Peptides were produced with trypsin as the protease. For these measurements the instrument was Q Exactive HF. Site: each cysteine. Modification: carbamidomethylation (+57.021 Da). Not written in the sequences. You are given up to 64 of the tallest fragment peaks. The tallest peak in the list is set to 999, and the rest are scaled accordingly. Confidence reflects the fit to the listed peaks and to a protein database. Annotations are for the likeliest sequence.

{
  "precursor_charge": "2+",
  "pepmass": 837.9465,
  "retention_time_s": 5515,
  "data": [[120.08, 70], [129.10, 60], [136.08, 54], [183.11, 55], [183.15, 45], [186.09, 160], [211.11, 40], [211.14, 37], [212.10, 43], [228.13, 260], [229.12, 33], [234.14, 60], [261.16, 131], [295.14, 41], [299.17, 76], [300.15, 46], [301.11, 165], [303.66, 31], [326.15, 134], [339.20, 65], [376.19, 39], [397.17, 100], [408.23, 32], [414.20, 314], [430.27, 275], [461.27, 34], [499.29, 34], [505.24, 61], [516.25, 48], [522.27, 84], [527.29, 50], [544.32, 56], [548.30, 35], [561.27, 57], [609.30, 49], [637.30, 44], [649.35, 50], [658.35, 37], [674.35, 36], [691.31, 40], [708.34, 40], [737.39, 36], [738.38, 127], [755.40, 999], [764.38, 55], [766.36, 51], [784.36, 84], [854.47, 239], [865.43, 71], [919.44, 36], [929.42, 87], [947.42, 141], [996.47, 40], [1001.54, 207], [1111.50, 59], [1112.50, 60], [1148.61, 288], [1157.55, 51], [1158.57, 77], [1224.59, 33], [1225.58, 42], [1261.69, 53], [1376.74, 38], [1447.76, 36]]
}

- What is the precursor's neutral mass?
  By the relation M = (m/z − 1.00728) × 2, M is 1673.878 Da.

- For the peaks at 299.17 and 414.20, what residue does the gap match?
  The residue matching the gap of 115.03 is aspartate (D), residue mass 115.03.

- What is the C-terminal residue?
  Lysine (K)

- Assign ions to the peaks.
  [(234.14, "y2 +SK"), (430.27, "y4 +PV"), (658.35, "y6 +NN"), (755.40, "y7 +P"), (854.47, "y8 +V"), (1001.54, "y9 +F"), (1148.61, "y10 +F"), (1261.69, "y11 +I"), (1447.76, "y13 +AD"), (228.13, "b2 +IN"), (299.17, "b3 +A"), (414.20, "b4 +D"), (527.29, "b5 +I"), (674.35, "b6 +F"), (129.10, "y1-H2O"), (737.39, "y7-H2O"), (738.38, "y7-NH3"), (211.11, "b2-NH3"), (397.17, "b4-NH3"), (186.09, "int NA"), (212.10, "int PN"), (229.12, "int DI"), (295.14, "int FF"), (300.15, "int ADI"), (301.11, "int NAD"), (326.15, "int PNN"), (376.19, "int DIF"), (408.23, "int IFF"), (522.27, "int PNNPV"), (609.30, "int PNNPVS"), (120.08, "imm F")]

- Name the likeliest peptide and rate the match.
  #1 INADIFFVPNNPVSK | 99%

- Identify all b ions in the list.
  b2, b3, b4, b5 and b6.

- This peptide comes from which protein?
  PDZ domain-containing protein (IGS65_005330, A0AAX1K0X9), residues 287 to 301.